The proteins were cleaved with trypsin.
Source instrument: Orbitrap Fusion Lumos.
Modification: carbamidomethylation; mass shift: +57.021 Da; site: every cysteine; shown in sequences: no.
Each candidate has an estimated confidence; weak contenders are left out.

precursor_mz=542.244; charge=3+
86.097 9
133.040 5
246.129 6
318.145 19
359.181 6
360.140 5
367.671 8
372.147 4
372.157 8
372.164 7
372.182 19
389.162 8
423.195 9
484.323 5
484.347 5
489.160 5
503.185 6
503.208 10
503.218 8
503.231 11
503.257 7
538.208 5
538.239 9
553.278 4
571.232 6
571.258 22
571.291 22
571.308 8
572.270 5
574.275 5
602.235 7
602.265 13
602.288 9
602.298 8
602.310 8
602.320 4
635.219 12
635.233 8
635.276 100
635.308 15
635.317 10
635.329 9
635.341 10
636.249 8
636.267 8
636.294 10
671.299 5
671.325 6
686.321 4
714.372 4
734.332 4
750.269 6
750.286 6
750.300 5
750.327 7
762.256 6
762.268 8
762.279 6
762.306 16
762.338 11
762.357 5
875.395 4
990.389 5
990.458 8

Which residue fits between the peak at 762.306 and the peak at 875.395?
Subtraction gives 113.089, which matches the residue mass of leucine or isoleucine (L/I) (113.084).

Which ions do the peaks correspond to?
y(3)+ +M(ox)EK (423.195), y(4)+ +D (538.208), y(5)+ +P (635.276), y(5)++ (318.145), y(6)+ +D (750.300), b(3)+ +AYH (372.164), b(4)+ +M (503.208), b(5)+ +V (602.265), b(6)+ +C (762.306), b(7)+ +L (875.395), b(8)+ +D (990.389), a(5)+ (574.275), internal PDM(ox)E (489.160), imm. L/I (86.097), imm. C(cam) (133.040)

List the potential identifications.
AYHMVCLDPDM(ox)EK, 0.99